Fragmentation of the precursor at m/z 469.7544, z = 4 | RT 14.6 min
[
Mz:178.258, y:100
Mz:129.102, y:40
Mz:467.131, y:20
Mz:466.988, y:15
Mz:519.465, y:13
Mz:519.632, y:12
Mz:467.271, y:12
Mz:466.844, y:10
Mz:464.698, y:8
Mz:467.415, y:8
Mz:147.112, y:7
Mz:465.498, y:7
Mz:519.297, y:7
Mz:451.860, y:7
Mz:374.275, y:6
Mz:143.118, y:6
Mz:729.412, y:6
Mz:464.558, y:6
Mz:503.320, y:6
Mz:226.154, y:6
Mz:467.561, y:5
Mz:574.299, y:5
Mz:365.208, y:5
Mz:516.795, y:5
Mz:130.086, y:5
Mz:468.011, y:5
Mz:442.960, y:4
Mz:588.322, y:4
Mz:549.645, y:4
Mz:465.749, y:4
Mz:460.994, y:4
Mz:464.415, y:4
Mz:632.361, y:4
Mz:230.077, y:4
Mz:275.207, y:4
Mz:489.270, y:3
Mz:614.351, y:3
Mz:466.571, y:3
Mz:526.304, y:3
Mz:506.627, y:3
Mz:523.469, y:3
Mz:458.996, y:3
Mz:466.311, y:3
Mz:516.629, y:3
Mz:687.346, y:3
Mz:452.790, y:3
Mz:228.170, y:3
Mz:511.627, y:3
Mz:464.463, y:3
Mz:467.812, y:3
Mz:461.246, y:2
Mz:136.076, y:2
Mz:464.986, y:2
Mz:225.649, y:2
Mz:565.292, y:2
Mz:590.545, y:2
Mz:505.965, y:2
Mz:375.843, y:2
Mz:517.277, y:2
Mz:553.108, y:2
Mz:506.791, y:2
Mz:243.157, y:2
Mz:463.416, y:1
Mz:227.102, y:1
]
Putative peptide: NDMKVRKSSTPEEVKK
Probability: 0.99
PTMs: none
Formula: C78H138N24O27S
Monoisotopic mass: 1874.9884 Da
Share of listed intensity explained: 27%
Backbone bonds with an ion: 8 of 15
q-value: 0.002
From protein: Cofilin-1 (CFL1, P23528)
Location: 16-31
Neutral mass: 1874.988 Da
Residues whose order the peaks leave open: N1-D2, K4-T10
Peak assignments:
[
Mz:178.258, y:100, label:unknown
Mz:129.102, y:40, label:y1-H2O
Mz:467.131, y:20, label:unknown
Mz:466.988, y:15, label:unknown
Mz:519.465, y:13, label:unknown
Mz:519.632, y:12, label:unknown
Mz:467.271, y:12, label:unknown
Mz:466.844, y:10, label:unknown
Mz:464.698, y:8, label:unknown
Mz:467.415, y:8, label:unknown
Mz:147.112, y:7, label:y1
Mz:465.498, y:7, label:parent-NH3(4+)
Mz:519.297, y:7, label:unknown
Mz:451.860, y:7, label:unknown
Mz:374.275, y:6, label:y3
Mz:143.118, y:6, label:unknown
Mz:729.412, y:6, label:y6
Mz:464.558, y:6, label:unknown
Mz:503.320, y:6, label:y4
Mz:226.154, y:6, label:unknown
Mz:467.561, y:5, label:unknown
Mz:574.299, y:5, label:b10(2+)
Mz:365.208, y:5, label:y6(2+)
Mz:516.795, y:5, label:unknown
Mz:130.086, y:5, label:y1-NH3
Mz:468.011, y:5, label:unknown
Mz:442.960, y:4, label:unknown
Mz:588.322, y:4, label:unknown
Mz:549.645, y:4, label:y14(3+)
Mz:465.749, y:4, label:parent-NH3(4+) 13C
Mz:460.994, y:4, label:unknown
Mz:464.415, y:4, label:unknown
Mz:632.361, y:4, label:y5
Mz:230.077, y:4, label:b2
Mz:275.207, y:4, label:y2
Mz:489.270, y:3, label:unknown
Mz:614.351, y:3, label:y5-H2O
Mz:466.571, y:3, label:unknown
Mz:526.304, y:3, label:unknown
Mz:506.627, y:3, label:unknown
Mz:523.469, y:3, label:unknown
Mz:458.996, y:3, label:unknown
Mz:466.311, y:3, label:unknown
Mz:516.629, y:3, label:unknown
Mz:687.346, y:3, label:b12(2+)
Mz:452.790, y:3, label:unknown
Mz:228.170, y:3, label:unknown
Mz:511.627, y:3, label:unknown
Mz:464.463, y:3, label:unknown
Mz:467.812, y:3, label:unknown
Mz:461.246, y:2, label:unknown
Mz:136.076, y:2, label:unknown
Mz:464.986, y:2, label:unknown
Mz:225.649, y:2, label:unknown
Mz:565.292, y:2, label:b10-H2O(2+)
Mz:590.545, y:2, label:unknown
Mz:505.965, y:2, label:y13(3+)
Mz:375.843, y:2, label:unknown
Mz:517.277, y:2, label:unknown
Mz:553.108, y:2, label:unknown
Mz:506.791, y:2, label:unknown
Mz:243.157, y:2, label:y4-H2O(2+)
Mz:463.416, y:1, label:unknown
Mz:227.102, y:1, label:unknown
]

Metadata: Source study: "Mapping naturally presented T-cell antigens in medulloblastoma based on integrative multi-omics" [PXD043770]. The sample comes from Homo sapiens. Immunopeptidomics atlas of medulloblastoma: HLA class I and class II peptides were immunoprecipitated from tumors of patients and sequenced by LC-MS/MS to find tumor-associated antigens, compared against a benign immunopeptidome database and integrated with transcriptomic and epigenetic data. Each tumor gives HLA class I and, for some, class II eluates, often with repeated injections. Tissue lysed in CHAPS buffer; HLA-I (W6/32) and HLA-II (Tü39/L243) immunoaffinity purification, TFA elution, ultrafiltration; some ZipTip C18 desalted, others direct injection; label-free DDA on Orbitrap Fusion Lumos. The sample: material: brain tumor tissue; clinical group: medulloblastoma; extract: HLA class II immunoprecipitation (Tü39 and L243). Sample preparation did not include digestion with a protease. Peptides were fragmented with HCD and the spectra were recorded on Orbitrap Fusion Lumos.